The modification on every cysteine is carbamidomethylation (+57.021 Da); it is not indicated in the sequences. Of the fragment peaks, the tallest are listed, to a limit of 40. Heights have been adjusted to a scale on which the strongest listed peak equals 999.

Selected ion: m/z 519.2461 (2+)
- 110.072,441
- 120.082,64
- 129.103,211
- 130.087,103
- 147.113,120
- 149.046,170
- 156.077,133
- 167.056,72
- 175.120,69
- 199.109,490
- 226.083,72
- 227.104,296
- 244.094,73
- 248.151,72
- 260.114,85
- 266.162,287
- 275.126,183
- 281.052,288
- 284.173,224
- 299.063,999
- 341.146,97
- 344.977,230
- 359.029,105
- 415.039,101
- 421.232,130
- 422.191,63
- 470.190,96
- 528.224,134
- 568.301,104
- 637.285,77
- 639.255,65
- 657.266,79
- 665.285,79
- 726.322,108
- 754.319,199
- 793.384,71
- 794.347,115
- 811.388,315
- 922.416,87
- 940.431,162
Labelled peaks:
- 147.113: y1 +K
- 284.173: y2 +H
- 421.232: y3 +H
- 568.301: y4 +F
- 811.388: y6 +NE
- 940.431: y7 +E
- 227.104: b2 +PE
- 341.146: b3 +N
- 470.190: b4 +E
- 754.319: b6 +FH
- 129.103: y1-H2O
- 130.087: y1-NH3
- 266.162: y2-H2O
- 793.384: y6-H2O
- 922.416: y7-H2O
- 199.109: a2
- 726.322: a6
- 226.083: EN-H2O internal
- 244.094: EN internal
- 275.126: HH internal
- 528.224: NEFH internal
- 110.072: Imm-H
- 120.082: Imm-F
Proposed sequence: PENEFHHK
ID confidence: confident, 99%
Chemical formula: C46H64N14O14 | Theoretical neutral mass: 1036.4726 Da | Mass error: +4.8 ppm | Matched intensity: 59% | Backbone bonds with an ion: 7 of 7 | Source protein: THO complex subunit 2 (THOC2, Q8NI27) | Location: 1182-1189 | Neutral mass: 1036.478 Da

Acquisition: Species of origin: Homo sapiens. Fragmented using HCD.